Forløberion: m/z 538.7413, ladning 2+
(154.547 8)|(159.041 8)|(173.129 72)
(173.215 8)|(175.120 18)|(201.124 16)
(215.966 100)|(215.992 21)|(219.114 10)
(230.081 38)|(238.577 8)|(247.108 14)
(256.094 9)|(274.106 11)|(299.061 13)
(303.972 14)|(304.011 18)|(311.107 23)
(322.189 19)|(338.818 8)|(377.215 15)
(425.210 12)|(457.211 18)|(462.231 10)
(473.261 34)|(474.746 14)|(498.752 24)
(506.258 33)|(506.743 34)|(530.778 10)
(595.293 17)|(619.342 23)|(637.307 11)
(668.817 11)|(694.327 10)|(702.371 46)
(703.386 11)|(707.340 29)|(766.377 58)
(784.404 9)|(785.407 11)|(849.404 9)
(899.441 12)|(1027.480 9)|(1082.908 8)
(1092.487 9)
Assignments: y1 175.120, y3 377.215, y4 506.258, y5 619.342, y6 766.377, y7++ 457.211, b2 311.107, y7-CH4SO++ 425.210, b2-CH4SO 247.108, parent-CH4SO++ 506.743
Call: YM(+15.99)M(+15.99)LETTR
Conf.: 0.99
Competing matches: none close
PTMs: oxidation on M2 and oxidation on M3
Theoretical neutral mass: 1075.4678 Da
Explained intensity: 27%
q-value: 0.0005
Taxon: Danio rerio
Precursor neutral mass: 1075.468 Da

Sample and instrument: The sample was obtained from Danio rerio. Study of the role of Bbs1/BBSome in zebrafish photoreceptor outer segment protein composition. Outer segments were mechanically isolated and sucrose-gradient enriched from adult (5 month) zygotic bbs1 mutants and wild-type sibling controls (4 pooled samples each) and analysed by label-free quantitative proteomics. Protease for the digest: trypsin. Precursors were fragmented using HCD; instrument: Q Exactive HF.